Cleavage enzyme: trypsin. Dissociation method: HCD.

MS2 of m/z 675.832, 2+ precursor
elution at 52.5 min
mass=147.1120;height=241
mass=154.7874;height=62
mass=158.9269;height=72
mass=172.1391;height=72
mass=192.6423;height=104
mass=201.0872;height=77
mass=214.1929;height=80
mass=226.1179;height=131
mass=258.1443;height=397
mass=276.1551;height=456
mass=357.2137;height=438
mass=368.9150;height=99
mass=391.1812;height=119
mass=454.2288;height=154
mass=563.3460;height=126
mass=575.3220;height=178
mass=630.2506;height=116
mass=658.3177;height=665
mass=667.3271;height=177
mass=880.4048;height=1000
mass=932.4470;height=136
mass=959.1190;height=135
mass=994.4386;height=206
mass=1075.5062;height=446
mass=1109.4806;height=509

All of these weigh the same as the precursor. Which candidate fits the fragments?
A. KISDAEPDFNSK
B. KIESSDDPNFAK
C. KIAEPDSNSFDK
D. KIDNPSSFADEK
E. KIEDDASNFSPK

D, peptide KIDNPSSFADEK. Number of matched b and y ions: 2 for A, 2 for B, 2 for C, 8 for D and 2 for E.

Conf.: almost certain
Fragment assignments: y1 147.1120 | y2 276.1551 | y3 391.1812 | y8 880.4048 | y9 994.4386 | y10 1109.4806 | b3 357.2137 | b10 1075.5062 | y2-H2O 258.1443 | b4-NH3 454.2288 | a2 214.1929